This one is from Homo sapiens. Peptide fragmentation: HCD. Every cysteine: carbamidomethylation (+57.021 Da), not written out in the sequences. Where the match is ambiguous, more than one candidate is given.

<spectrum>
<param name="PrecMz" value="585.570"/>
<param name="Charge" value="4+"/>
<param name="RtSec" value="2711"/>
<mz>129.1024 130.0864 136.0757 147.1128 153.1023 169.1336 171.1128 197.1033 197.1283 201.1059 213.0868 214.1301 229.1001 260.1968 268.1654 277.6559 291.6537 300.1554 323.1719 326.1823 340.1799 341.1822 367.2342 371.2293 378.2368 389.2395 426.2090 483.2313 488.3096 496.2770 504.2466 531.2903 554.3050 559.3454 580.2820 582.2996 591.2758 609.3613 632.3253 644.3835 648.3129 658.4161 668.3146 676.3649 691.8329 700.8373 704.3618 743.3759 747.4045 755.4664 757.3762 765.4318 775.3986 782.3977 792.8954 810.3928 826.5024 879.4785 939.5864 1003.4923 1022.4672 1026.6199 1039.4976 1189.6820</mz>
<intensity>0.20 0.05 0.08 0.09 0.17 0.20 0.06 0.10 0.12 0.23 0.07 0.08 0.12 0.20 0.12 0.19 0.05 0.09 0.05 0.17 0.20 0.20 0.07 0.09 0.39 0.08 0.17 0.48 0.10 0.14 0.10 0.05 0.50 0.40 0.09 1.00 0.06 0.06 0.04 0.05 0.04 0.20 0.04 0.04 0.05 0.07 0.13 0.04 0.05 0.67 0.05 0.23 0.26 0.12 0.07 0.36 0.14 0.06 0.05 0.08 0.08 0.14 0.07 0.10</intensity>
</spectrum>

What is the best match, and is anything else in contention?
GRPDGVPMPDKYSLAPVAVELK
Reliability: 90%

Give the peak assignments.
129.1024: y1-H2O, 130.0864: y1-NH3, 136.0757: imm(Y), 147.1128: y1, 169.1336: internal VP-CO, 171.1128: internal VA, 197.1033: b2-NH3, 197.1283: internal VP, 201.1059: internal PM-CO, 213.0868: internal PD, 214.1301: b2, 229.1001: internal PM, 260.1968: y2, 268.1654: internal APV, 291.6537: b6^2, 300.1554: internal AVE, 340.1799: b7^2, 341.1822: internal PDK, 367.2342: internal PVAV, 371.2293: y3-H2O, 378.2368: y7^2, 389.2395: y3, 426.2090: b4, 483.2313: b5, 488.3096: y4, 496.2770: internal PVAVE, 504.2466: internal PDKY, 554.3050: y15^3, 559.3454: y5, 582.2996: b6, 591.2758: internal PDKYS, 609.3613: internal PVAVEL, 648.3129: b12-H2O^2, 658.4161: y6, 691.8329: b13-H2O^2, 700.8373: b13^2, 704.3618: internal PDKYSL, 755.4664: y7, 757.3762: b14^2, 765.4318: y14^2, 782.3977: a8, 792.8954: b15^2, 810.3928: b8, 826.5024: y8, 879.4785: y16^2, 939.5864: y9, 1022.4672: b10, 1026.6199: y10, 1189.6820: y11